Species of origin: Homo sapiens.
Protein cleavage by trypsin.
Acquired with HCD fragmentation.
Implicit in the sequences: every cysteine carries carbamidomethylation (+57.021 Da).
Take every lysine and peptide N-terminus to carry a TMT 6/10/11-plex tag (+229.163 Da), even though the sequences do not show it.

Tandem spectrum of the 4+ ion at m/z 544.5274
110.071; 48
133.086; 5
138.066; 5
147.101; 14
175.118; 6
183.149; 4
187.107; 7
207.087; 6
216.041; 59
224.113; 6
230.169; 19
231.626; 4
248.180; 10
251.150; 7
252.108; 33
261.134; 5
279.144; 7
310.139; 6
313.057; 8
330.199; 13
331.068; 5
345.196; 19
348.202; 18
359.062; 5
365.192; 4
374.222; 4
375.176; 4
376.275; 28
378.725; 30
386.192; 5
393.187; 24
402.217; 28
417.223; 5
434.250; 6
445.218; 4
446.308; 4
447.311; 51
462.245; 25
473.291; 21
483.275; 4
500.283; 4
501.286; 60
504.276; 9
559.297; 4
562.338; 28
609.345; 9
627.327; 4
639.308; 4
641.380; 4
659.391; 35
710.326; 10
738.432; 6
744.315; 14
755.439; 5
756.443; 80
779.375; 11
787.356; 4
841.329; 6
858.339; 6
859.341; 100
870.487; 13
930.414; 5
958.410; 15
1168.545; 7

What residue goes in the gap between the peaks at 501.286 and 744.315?
The gap amounts to 243.029; the matching residue is tyrosine (Y) with phosphorylation at residue mass 243.030.

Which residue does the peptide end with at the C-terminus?
The residue is lysine (K).

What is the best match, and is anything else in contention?
DGVY(+79.97)DVPLHNPPDAK
How sure: firm

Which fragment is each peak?
* 859.341 = b5
* 756.443 = y5
* 501.286 = b3
* 216.041 = imm Y(ph)
* 447.311 = y2
* 110.071 = imm H
* 659.391 = y4
* 252.108 = HN internal
* 378.725 = y5^2
* 402.217 = b2
* 562.338 = y3
* 376.275 = y1
* 462.245 = PLHN internal
* 473.291 = a3
* 230.169 = intact tag
* 345.196 = b1
* 348.202 = PLH internal
* 958.410 = b6
* 744.315 = b4
* 870.487 = y6
* 330.199 = y4^2
* 710.326 = b10^2
* 504.276 = y7^2
* 609.345 = y9^2
* 1168.545 = b8
* 251.150 = LH internal
* 310.139 = PPD internal
* 738.432 = y5-H2O
* 224.113 = HN-CO internal
* 841.329 = b5-H2O
* 359.062 = Y(+79.97)D internal
* 331.068 = Y(+79.97)D-CO internal
* 930.414 = a6
* 483.275 = b3-H2O
* 641.380 = y4-H2O
* 559.297 = PLHNP internal
* 365.192 = LHN internal

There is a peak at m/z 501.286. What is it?
Peak at m/z 501.286, assigned b3: the first 3 residues (DGV), charge 1+.

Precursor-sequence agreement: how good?
Referenced to the computed m/z of 544.5276, the error is -0.5 ppm.

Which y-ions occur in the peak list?
y1, y2, y3, y4, y5, y6, y7 and y9.